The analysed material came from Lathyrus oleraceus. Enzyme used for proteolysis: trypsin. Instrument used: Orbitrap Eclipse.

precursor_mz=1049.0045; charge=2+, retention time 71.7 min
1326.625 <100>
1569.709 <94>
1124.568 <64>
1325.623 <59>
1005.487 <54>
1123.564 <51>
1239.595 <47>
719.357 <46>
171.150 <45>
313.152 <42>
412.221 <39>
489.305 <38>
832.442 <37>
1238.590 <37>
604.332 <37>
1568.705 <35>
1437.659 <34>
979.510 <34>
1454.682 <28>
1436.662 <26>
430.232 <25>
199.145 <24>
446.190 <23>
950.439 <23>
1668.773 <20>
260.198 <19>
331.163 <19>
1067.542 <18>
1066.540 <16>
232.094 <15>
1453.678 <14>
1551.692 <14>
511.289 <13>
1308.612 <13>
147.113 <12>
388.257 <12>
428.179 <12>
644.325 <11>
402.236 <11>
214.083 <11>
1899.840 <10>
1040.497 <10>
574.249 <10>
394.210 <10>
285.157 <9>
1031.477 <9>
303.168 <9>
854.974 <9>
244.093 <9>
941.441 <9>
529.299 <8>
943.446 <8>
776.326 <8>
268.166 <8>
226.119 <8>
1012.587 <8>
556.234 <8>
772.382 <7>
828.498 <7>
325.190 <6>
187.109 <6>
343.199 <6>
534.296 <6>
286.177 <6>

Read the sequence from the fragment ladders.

Taking the precursor at m/z 1049.0045 with its charge of 2+, we get a neutral mass of 2095.994 Da.

The y-ion series, read from the C-terminus, with a start of 19.018 (water plus a proton):
y1 147.113: +128.095 = K
y2 260.198: +113.085 = L/I
y3 388.257: +128.059 = Q
y4 489.305: +101.048 = T
y5 604.332: +115.027 = D
y6 719.357: +115.025 = D
y7 832.442: +113.085 = L/I
y8 979.510: +147.068 = F
y9 1066.540: +87.030 = S
y10 1123.564: +57.024 = G
y11 1238.590: +115.026 = D
y12 1325.623: +87.033 = S
y13 1453.678: +128.055 = Q
y14 1568.705: +115.027 = D
End of the y ladder to MH+: 528.30 = residues not identified by this step

b fragments, read from the N-terminus, starting with one proton (1.007):
b2 199.145: +198.138 = maybe V + V
b3 286.177: +87.032 = S
b4 343.199: +57.022 = G
b5 430.232: +87.033 = S
b6 529.299: +99.067 = V
b7 644.325: +115.026 = D
b8 772.382: +128.057 = Q
b? 1031.477: +259.095 = a gap consistent with C(+57.02) + V, or M + Q

Combined: [gap 198.138]SGSVDQSDGSFLDDTQLK. These steps give only the mass of each gap. L is written for L/I.

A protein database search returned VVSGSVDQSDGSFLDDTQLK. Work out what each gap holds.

The gap of 198.138 is VV, calculated 198.137.
Total: 2095.991 Da calculated, 2095.994 Da from the precursor.

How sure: high, 99%
Ions assigned:
ion	m/z
y1	147.113
a2	171.150
int VS	187.109
b2	199.145
int SGS-H2O	214.083
int SGS	232.094
int DQ	244.093
y2	260.198
b3-H2O	268.166
b3	286.177
b4-H2O	325.190
int VSGS	331.163
b4	343.199
y3	388.257
a5	402.236
b5-H2O	412.221
b5	430.232
y4	489.305
b6-H2O	511.289
b6	529.299
y5	604.332
b7	644.325
y6	719.357
b8	772.382
y7	832.442
y8	979.510
b11	1031.477
precursor-NH3(2+)	1040.497
y9	1066.540
y9 M+1	1067.542
y10	1123.564
y10 M+1	1124.568
y11	1238.590
y11 M+1	1239.595
y12-NH3	1308.612
y12	1325.623
y13-NH3	1436.662
y13-NH3 M+1	1437.659
y13	1453.678
y14-NH3	1551.692
y14	1568.705